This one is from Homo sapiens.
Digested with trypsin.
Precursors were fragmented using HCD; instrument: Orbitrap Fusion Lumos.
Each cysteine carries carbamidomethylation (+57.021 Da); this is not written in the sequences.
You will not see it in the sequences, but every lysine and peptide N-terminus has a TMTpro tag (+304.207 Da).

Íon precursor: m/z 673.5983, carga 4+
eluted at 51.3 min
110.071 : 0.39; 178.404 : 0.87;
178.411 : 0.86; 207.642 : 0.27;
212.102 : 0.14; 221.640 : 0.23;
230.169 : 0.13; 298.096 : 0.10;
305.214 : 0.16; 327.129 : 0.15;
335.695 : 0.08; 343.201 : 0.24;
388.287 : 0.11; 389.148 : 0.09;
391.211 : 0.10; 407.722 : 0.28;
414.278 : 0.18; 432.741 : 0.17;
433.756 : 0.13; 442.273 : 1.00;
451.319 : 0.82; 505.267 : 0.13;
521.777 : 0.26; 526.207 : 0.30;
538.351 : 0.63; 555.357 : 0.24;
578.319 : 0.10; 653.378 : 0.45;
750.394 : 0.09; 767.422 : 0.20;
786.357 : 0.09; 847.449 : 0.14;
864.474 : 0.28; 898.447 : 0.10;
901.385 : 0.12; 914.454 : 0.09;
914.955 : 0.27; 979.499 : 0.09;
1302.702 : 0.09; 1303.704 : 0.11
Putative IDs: no reliable match